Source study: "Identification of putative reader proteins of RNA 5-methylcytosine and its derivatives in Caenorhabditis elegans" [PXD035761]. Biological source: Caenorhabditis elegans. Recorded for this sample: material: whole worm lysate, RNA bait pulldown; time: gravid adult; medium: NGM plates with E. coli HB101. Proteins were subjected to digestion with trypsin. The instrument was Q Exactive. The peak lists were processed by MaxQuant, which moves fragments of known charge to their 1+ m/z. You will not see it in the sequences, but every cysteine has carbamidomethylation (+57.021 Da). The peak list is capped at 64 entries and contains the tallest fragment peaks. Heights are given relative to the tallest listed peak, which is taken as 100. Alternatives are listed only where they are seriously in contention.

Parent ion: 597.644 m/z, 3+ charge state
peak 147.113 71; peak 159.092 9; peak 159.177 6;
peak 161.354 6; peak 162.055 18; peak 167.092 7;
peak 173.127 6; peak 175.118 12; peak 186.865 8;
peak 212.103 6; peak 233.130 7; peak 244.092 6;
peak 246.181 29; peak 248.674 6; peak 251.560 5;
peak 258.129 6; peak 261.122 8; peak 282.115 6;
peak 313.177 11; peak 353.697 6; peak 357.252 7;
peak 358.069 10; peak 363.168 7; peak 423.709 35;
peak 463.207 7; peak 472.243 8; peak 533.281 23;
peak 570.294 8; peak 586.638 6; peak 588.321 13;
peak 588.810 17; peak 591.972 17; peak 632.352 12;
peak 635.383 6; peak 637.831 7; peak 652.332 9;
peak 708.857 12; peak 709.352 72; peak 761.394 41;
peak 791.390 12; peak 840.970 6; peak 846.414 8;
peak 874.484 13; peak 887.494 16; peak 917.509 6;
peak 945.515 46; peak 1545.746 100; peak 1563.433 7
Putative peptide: RTFQVELAHGYNEVK - high
Monoisotopic mass: 1789.9111 Da
Explained intensity: 65%
Backbone bonds with an ion: 10 of 14
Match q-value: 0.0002
From protein: Protein F37C4.5 (F37C4.5, O44400)
Protein positions: 34-48
Species: Caenorhabditis elegans
Neutral mass: 1789.910 Da
Matched peaks: b13 at 1545.746 | y6 at 709.352 | y1 at 147.113 | b8 at 945.515 | b6 at 761.394 | y7++ at 423.709 | y2 at 246.181 | b4 at 533.281 | p-NH3+++ at 591.972 | b7 at 874.484 | b5 at 632.352 | b12++ at 708.857 | y5 at 652.332 | y4-NH3 at 472.243 | y7 at 846.414 | int(NE) at 244.092